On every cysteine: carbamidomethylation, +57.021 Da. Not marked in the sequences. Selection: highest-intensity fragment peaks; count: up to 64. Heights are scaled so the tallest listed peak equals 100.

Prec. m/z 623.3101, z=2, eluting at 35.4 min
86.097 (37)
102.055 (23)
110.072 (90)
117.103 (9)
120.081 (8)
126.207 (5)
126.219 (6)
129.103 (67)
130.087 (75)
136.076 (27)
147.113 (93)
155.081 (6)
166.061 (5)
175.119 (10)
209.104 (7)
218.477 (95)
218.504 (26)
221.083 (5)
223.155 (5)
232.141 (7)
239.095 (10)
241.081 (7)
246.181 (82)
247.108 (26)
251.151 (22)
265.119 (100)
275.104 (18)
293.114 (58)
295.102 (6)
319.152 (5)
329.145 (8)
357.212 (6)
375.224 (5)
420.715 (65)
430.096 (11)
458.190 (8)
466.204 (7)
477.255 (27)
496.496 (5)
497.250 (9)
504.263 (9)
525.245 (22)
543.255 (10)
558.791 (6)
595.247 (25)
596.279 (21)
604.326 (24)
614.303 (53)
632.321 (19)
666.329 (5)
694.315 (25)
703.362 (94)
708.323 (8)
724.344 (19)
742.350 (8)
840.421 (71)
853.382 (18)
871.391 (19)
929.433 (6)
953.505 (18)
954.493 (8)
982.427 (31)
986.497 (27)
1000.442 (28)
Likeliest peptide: EYLHAQEEVK, confident, 99%
Calculated mass: 1244.6037 Da
Precursor error: +1.5 ppm
Explained intensity: 77%
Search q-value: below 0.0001
Precursor neutral mass: 1244.606 Da
Residues the ladder does not order: none
Labelled peaks:
ion	m/z
a2	265.12
y6	703.36
y1	147.11
immonium H	110.07
y2	246.18
y1-NH3	130.09
y7	840.42
y1-H2O	129.10
y7 2+	420.72
b2	293.11
b5	614.30
immonium L/I	86.10
b8-H2O	982.43
b8	1000.44
immonium Y	136.08
y8 2+	477.26
a1	102.06
b4-H2O	525.25
LH internal	251.15
b5-H2O	596.28
b7	871.39
y5	632.32
b6-H2O	724.34
y8	953.51
b7-H2O	853.38
b2-H2O	275.10
b4	543.26
y4	504.26
AQEE internal	458.19
AQE internal	329.15
b6	742.35
HA internal	209.10
HAQE internal	466.20
y3-H2O	357.21
y9 2+	558.79
LH-CO internal	223.16
y3	375.22

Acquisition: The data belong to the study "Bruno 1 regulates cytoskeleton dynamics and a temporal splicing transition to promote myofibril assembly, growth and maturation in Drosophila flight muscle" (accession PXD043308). Organism: Drosophila melanogaster. Sample conditions: material: flight muscle. Digestion protease: trypsin. These are HCD spectra acquired on Q Exactive HF.